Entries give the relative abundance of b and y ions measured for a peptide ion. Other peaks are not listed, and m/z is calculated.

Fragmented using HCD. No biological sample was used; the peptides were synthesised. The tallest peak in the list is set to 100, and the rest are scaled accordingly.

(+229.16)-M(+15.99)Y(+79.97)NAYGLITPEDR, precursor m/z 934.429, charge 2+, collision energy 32
175.119 <100> y1
290.146 <46> y2
377.206 <12> b1
419.188 <3> y3
516.241 <80> y4
617.289 <48> y5
730.373 <18> y6
734.278 <7> b3
805.315 <6> b4
843.457 <9> y7
900.479 <25> y8
968.379 <10> b5
1025.400 <6> b6
1063.542 <11> y9
1134.579 <7> y10
1138.484 <11> b7
1248.622 <5> y11
1251.568 <10> b8
1491.652 <6> y12
1693.738 <3> b12

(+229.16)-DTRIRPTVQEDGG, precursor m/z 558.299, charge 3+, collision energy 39
133.061 <20> y2
248.088 <5> y3
301.677 <5> b3++
345.197 <100> b1
436.269 <5> b5++
446.245 <2> b2
535.319 <3> b7++
584.854 <11> b8++
614.326 <1> y11++
648.883 <7> b9++
664.849 <29> y12++
713.404 <5> b10++
770.918 <3> b11++
1071.543 <1> y10

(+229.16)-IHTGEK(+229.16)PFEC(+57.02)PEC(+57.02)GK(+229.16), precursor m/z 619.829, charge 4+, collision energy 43
217.152 <1> y2++
240.660 <13> b2++
291.184 <8> b3++
297.168 <7> y3++
319.695 <8> b4++
343.254 <52> b1
375.566 <22> b6+++
376.276 <25> y1
384.216 <14> b5++
407.917 <8> b7+++
410.215 <9> y5++
433.297 <100> y2
480.313 <34> b2
499.954 <3> b9+++
562.845 <63> b6++
581.361 <7> b3
593.328 <93> y3
611.371 <3> b7++
638.382 <5> b4
684.906 <7> b8++
722.370 <23> y4
749.427 <14> b9++
767.425 <15> b5
819.423 <21> y5
979.454 <2> y6

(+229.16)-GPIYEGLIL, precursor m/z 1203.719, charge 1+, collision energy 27
287.192 <7> b1
384.244 <2> b2
497.328 <30> b3
660.392 <31> b4
789.434 <56> b5
846.456 <25> b6
917.534 <6> y8
959.540 <83> b7
1072.624 <100> b8

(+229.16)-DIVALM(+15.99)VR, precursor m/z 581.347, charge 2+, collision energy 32
175.119 <67> y1
274.187 <15> y2
345.197 <56> b1
458.281 <32> b2
557.350 <42> b3
605.344 <12> y5
628.387 <100> b4
704.412 <17> y6
741.471 <97> b5
817.496 <23> y7
888.506 <29> b6
987.575 <10> b7

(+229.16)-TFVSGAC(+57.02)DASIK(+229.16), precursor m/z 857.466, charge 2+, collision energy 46
331.218 <100> b1
376.276 <51> y1
478.286 <78> b2
489.360 <14> y2
576.392 <13> y3
577.355 <29> b3
647.429 <15> y4
664.387 <17> b4
721.408 <17> b5
762.456 <1> y5
792.445 <8> b6
922.487 <2> y6
952.476 <3> b7
1067.503 <13> b8
1138.540 <2> b9

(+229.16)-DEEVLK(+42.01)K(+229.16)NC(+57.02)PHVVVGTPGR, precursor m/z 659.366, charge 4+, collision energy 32
175.119 <5> y1
329.193 <3> y3
345.197 <3> b1
461.267 <3> y9++
487.262 <23> y5
509.793 <5> y10++
539.629 <16> b9+++
586.331 <36> y6
603.282 <4> b3
617.666 <100> b11+++
650.689 <41> b12+++
671.903 <9> b7++
683.712 <30> b13+++
685.399 <70> y7
702.351 <8> b4
716.734 <11> b14+++
728.924 <11> b8++
784.468 <29> y8
808.940 <34> b9++
815.435 <7> b5
825.459 <4> y13++
910.512 <8> y14++
921.526 <3> y9
925.995 <9> b11++
1018.579 <6> y10

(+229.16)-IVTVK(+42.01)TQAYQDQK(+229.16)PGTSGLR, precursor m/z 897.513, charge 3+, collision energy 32
175.119 <17> y1
288.203 <1> y2
343.254 <44> b1
345.224 <4> y3
406.776 <8> b5++
432.257 <5> y4
442.323 <26> b2
457.300 <6> b6++
521.329 <2> b7++
522.822 <7> y8++
533.304 <2> y5
543.370 <16> b3
556.847 <11> b8++
586.851 <100> y9++
590.326 <2> y6
642.439 <17> b4
644.365 <6> y10++
687.378 <48> y7
789.925 <7> y12++
812.544 <18> b5
825.444 <7> y13++
889.473 <5> y14++
913.592 <8> b6
939.997 <9> y15++
1002.580 <21> b13++
1025.050 <10> y16++
1041.651 <4> b7
1044.636 <3> y8
1074.584 <7> y17++
1112.688 <6> b8
1125.108 <14> y18++
1172.695 <7> y9
1174.642 <19> y19++
1258.710 <6> b19++
1287.722 <3> y10
1415.780 <4> y11
1518.837 <7> b11
1578.844 <2> y12
1649.881 <1> y13